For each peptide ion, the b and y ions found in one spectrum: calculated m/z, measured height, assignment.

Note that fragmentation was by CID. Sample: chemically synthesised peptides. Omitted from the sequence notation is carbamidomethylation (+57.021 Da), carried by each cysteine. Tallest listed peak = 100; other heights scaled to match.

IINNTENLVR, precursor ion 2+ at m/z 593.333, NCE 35
175.119	5	y1
227.175	19	b2
274.187	11	y2
341.218	9	b3
387.271	4	y3
455.261	8	b4
480.249	19	y8++
501.314	12	y4
536.791	9	y9++
556.309	12	b5
630.357	19	y5
685.352	6	b6
731.405	19	y6
799.394	2	b7
845.448	16	y7
912.479	6	b8
959.490	100	y8
1011.547	12	b9
1072.575	1	y9

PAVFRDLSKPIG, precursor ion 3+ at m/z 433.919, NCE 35
169.097	13	b2
268.166	3	b3
286.176	16	y3
343.685	7	b6++
365.211	1	y7++
400.227	85	b7++
414.271	2	y4
415.234	4	b4
443.743	2	b8++
501.303	3	y5
507.790	10	b9++
516.795	21	y9++
556.317	19	b10++
566.330	100	y10++
601.848	81	y11++
614.387	3	y6
729.414	1	y7
886.478	2	b8

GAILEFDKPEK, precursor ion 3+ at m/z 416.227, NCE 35
129.066	5	b2
242.150	6	b3
355.234	2	b4
382.203	2	y6++
446.724	6	y7++
503.266	52	y8++
559.808	100	y9++
631.345	4	b6

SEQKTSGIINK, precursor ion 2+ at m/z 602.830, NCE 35
217.082	10	b2
261.156	33	y2
331.161	4	b6++
345.140	9	b3
374.240	25	y3
430.764	3	y8++
473.235	14	b4
487.324	16	y4
494.793	28	y9++
544.345	25	y5
559.314	7	y10++
574.283	23	b5
631.377	43	y6
661.315	6	b6
732.425	100	y7
831.421	32	b8
860.520	46	y8
944.505	26	b9
988.579	9	y9
1058.548	14	b10

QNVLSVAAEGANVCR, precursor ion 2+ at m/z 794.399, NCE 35
335.150	17	y2
342.177	12	b3
434.218	11	y3
438.703	17	y8++
455.261	9	b4
542.293	5	b5
548.261	40	y4
619.298	17	y5
623.814	12	y12++
641.362	11	b6
676.320	80	y6
712.399	11	b7
730.370	5	y14++
783.436	6	b8
805.362	45	y7
876.399	71	y8
912.479	18	b9
947.436	100	y9
969.500	9	b10
1040.537	14	b11
1046.505	26	y10
1133.537	49	y11
1154.580	8	b12
1246.621	34	y12
1253.648	14	b13
1345.689	8	y13
1413.679	6	b14

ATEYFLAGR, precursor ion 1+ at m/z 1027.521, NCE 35
303.178	2	y3
416.262	4	y4
465.198	2	b4
563.330	5	y5
612.266	3	b5
725.350	8	b6
726.393	100	y6
796.388	4	b7
853.409	3	b8
855.436	7	y7
956.484	6	y8

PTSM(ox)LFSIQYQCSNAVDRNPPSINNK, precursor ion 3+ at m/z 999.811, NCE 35
375.199	3	y3
385.214	3	y7++
433.175	6	b4
488.283	2	y4
520.286	15	y9++
546.259	10	b5
575.315	3	y5
577.799	4	y10++
627.333	3	y11++
662.852	4	y12++
672.367	7	y6
693.328	16	b6
763.390	10	y14++
769.420	33	y7
780.360	6	b7
843.405	10	y15++
883.463	5	y8
893.444	5	b8
907.434	18	y16++
988.966	31	y17++
1021.502	3	b9
1039.564	13	y9
1052.995	46	y18++
1057.985	2	b18++
1109.537	36	y19++
1115.007	19	b19++
1153.053	100	y20++
1154.591	76	y10
1163.533	5	b20++
1184.566	5	b10
1212.060	3	b21++
1226.587	89	y21++
1253.660	4	y11
1255.576	3	b22++
1283.129	33	y22++
1312.118	2	b23++
1312.624	5	b11
1324.697	2	y12
1356.647	4	y23++
1369.139	6	b24++
1426.161	1	b25++
1438.740	3	y13
1450.687	7	y25++
1472.655	2	b12
1525.772	7	y14
1559.687	1	b13
1685.802	2	y15
1958.862	4	b17

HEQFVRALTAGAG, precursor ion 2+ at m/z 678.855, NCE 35
204.098	2	y3
267.109	17	b2
275.135	2	y4
358.706	2	y8++
376.183	6	y5
395.167	4	b3
399.206	2	b6++
434.725	2	b7++
489.267	2	y6
491.267	12	b8++
541.791	29	b9++
542.236	16	b4
545.804	4	y11++
560.304	5	y7
577.309	64	b10++
605.820	79	b11++
610.325	2	y12++
641.304	100	b5
716.405	17	y8
797.405	9	b6
815.473	16	y9
868.442	4	b7
962.542	24	y10
981.526	30	b8
1082.574	6	b9
1090.600	55	y11
1153.611	15	b10
1210.633	1	b11
1219.643	20	y12